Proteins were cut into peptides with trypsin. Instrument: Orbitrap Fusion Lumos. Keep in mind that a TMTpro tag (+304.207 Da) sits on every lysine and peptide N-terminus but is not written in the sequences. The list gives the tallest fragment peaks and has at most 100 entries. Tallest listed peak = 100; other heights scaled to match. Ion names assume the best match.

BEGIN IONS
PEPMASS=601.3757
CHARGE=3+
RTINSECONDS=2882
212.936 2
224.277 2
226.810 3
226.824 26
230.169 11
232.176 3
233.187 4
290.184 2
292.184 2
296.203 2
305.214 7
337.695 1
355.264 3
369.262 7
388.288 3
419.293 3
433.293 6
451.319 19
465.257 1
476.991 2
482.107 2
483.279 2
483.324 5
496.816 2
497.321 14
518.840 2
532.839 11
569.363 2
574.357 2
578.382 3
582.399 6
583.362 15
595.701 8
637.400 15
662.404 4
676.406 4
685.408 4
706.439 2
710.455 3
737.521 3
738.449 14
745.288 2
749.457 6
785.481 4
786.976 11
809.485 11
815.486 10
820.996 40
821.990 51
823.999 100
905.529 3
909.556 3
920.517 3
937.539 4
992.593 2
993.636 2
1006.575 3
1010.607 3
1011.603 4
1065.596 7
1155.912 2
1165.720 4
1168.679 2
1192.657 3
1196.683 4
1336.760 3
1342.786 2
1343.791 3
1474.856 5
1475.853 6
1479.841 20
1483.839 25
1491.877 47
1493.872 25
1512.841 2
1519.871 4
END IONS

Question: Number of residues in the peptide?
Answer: Its length is 7 residues.

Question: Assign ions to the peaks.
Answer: 451.319 (y1+ +K) | 637.400 (y2+ +W) | 738.449 (y3+ +T) | 809.485 (y4+ +A) | 937.539 (y5+ +Q) | 1065.596 (y6+ +Q) | 737.521 (b1+ +K) | 369.262 (b1++) | 433.293 (b2++ +Q) | 993.636 (b3+ +Q) | 497.321 (b3++) | 532.839 (b4++ +A) | 1165.720 (b5+ +T) | 583.362 (b5++) | 676.406 (b6++ +W) | 920.517 (y5-NH3+) | 574.357 (b5-H2O++) | 595.701 (prec-NH3+++) | 305.214 (tag ion)

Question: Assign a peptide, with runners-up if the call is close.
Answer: KQQATWK
Certainty: 0.99

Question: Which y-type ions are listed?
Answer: y1, y2, y3, y4, y5 and y6.

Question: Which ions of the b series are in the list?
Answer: b1, b2, b3, b4, b5 and b6.

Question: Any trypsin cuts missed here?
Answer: 1 found, after K1.

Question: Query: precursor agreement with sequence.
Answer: That is an error of +1.2 ppm, since the calculated m/z is 601.3750.